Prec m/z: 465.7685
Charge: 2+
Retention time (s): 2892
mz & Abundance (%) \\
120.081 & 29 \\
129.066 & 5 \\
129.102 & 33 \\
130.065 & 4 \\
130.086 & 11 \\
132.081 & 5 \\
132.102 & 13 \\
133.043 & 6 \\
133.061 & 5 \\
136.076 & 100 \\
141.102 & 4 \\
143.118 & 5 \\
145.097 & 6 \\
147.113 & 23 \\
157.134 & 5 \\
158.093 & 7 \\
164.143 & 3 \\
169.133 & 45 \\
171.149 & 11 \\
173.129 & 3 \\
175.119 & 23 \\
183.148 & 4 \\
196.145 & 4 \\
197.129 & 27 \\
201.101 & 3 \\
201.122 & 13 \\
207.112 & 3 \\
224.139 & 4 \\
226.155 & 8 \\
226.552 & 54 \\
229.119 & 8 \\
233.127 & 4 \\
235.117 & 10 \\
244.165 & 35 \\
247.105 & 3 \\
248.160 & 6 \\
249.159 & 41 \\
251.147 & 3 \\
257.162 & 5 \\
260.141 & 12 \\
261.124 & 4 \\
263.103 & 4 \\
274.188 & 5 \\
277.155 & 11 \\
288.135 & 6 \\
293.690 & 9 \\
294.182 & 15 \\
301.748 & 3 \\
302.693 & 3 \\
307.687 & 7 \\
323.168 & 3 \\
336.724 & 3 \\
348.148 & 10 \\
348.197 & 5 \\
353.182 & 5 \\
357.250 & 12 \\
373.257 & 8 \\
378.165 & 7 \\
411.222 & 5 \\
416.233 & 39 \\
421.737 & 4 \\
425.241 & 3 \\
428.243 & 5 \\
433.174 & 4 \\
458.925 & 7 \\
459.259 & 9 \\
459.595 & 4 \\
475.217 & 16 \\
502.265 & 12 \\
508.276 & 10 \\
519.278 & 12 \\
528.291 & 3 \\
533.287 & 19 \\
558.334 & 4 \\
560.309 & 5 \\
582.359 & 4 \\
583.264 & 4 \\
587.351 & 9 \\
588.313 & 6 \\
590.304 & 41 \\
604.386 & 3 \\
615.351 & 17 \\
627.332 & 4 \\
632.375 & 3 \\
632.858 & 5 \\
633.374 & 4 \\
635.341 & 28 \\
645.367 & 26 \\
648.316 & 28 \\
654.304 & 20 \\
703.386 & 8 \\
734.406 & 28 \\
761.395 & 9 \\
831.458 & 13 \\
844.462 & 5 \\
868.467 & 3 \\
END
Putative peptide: VPVYDLPK
ID confidence: 0.99
Formula: C45H71N9O12
Share of listed intensity explained: 38%
Cleavages seen: 7 of 7
Protein match: Cupin domain-containing protein (CBS1_06170, A0ABX5QT52)
Order not shown by the fragments: none
Peak labels:
y1-H2O 129.102
y1-NH3 130.086
imm(Y) 136.076
y1 147.113
a2 169.133
b2 197.129
y2-H2O 226.155
y2 244.165
y3 357.250
internal VYD 378.165
y7++ 416.233
b4 459.259
internal PVYD 475.217
y5 635.341
y6 734.406
y7 831.458

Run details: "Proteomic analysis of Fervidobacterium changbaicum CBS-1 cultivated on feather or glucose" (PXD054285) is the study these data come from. This one is from Fervidobacterium changbaicum. Cleaved with trypsin. Acquired on Orbitrap Exploris 480.